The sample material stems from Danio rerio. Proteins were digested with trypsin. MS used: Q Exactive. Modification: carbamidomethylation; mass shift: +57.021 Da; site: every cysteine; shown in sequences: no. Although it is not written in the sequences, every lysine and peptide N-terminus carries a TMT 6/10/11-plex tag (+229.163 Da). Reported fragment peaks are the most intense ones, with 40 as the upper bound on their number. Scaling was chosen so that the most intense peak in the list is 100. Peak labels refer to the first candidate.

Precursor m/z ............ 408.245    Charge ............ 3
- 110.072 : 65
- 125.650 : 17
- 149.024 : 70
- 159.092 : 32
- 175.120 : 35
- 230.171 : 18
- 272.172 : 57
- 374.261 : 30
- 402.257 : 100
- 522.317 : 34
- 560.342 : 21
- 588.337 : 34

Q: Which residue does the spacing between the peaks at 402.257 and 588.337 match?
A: Difference 186.080, in line with tryptophan (W) (residue mass 186.079).

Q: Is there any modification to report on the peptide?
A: Nope.

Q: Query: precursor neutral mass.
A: 1221.713 Da; that is (m/z − 1.00728) times 3.

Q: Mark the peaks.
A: 110.072 imm H; 159.092 imm W; 175.120 y1; 230.171 tag ion; 272.172 y2; 374.261 a2; 402.257 b2; 522.317 y4; 560.342 a3; 588.337 b3

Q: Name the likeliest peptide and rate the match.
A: ATWIIHPR
Confidence in the match: 0.99

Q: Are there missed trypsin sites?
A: Missed cleavages: none.

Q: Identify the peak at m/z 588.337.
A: m/z 588.337 corresponds to b3, i.e. the first 3 residues (ATW), charge 1+.

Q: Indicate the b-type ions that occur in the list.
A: b2 and b3.